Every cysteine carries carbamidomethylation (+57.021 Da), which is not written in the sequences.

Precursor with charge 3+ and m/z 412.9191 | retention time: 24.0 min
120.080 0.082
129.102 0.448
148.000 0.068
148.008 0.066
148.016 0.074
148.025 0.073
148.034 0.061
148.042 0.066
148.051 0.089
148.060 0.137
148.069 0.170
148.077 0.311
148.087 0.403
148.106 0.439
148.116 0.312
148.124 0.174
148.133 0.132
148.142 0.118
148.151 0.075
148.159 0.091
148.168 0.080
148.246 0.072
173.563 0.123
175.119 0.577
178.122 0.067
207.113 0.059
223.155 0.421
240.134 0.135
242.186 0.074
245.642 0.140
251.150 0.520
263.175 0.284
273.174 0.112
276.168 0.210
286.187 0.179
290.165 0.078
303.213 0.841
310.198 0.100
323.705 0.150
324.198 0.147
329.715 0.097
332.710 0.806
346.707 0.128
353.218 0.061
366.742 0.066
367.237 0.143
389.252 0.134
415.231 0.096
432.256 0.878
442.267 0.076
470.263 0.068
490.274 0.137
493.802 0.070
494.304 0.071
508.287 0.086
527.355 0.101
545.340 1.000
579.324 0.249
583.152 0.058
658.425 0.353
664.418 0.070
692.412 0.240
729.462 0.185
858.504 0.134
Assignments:
175.119	y_1
303.213	y_2
432.256	y_3
545.340	y_4
273.174	y_4(2+)
658.425	y_5
329.715	y_5(2+)
729.462	y_6
858.504	y_7
493.802	y_8(2+)
251.150	b_2
508.287	b_4
579.324	b_5
290.165	b_5(2+)
692.412	b_6
346.707	b_6(2+)
286.187	y_2-NH3
415.231	y_3-NH3
490.274	b_4-H2O
245.642	b_4-H2O(2+)
223.155	a_2
664.418	a_6
242.186	LK internal
442.267	LKEA internal
494.304	y_8(2+) M+1
Peptide: HLKEALIEKR (99%)
Formula: C55H97N17O15; Calculated mass: 1235.7350 Da; Mass error: +0.4 ppm; Backbone bonds with an ion: 8 of 9; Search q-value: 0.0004; Observed mass: 1235.735 Da; Order taken from the database: H1-L2

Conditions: Digest: trypsin. Instrument for these spectra: Orbitrap Fusion.